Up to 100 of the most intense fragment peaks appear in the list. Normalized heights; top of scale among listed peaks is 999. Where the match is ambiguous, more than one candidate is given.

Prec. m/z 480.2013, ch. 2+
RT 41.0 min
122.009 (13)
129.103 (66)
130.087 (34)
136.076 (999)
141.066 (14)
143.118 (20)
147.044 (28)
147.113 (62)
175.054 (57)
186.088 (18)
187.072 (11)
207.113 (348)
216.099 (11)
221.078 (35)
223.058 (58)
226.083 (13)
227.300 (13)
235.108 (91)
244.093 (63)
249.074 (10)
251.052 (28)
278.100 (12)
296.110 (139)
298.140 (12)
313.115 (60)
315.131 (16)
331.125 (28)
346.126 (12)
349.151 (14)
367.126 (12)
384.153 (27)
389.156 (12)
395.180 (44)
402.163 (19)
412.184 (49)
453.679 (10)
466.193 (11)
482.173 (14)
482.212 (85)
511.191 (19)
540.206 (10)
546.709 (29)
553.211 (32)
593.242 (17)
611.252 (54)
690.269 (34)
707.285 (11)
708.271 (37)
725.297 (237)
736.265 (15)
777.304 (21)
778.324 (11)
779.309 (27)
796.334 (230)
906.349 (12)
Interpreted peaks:
147.113: y1 +K
296.110: y2 +C[+45.9877]
395.180: y3 +V
482.212: y4 +S
611.252: y5 +E
725.297: y6 +N
796.334: y7 +A
235.108: b2 +YA
349.151: b3 +N
129.103: y1-H2O
130.087: y1-NH3
278.100: y2-H2O
593.242: y5-H2O
707.285: y6-H2O
708.271: y6-NH3
778.324: y7-H2O
779.309: y7-NH3
207.113: a2
186.088: internal-AN
216.099: internal-NE-CO
221.078: internal-VC[+45.9877]-CO
226.083: internal-NE-H2O
244.093: internal-NE
249.074: internal-VC[+45.9877]
313.115: internal-NES-H2O
315.131: internal-ANE
331.125: internal-NES
402.163: internal-ANES
136.076: immonium Y
Call: YANESVC[+45.9877]K
Probability: 0.99
Modified residues: methylthio (MMTS) blocking on C7
Monoisotopic mass: 958.3888 Da
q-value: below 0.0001
From protein: Ras-related protein RABD1 (RABD1, Q9ZRE2)
Protein positions: 109-116
Taxon: Arabidopsis thaliana
Residues the ladder does not order: none

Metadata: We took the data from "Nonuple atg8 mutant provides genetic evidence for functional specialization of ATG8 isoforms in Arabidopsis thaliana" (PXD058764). Derived from Arabidopsis thaliana. The sample: strain: Col-0; material: seedlings, 7-day-old; extract: streptavidin pull-down of biotinylated proteins, on-bead trypsin digest. Protein cleavage by trypsin. The peptide ions were fragmented by HCD; the mass spectrometer was Orbitrap Exploris 480.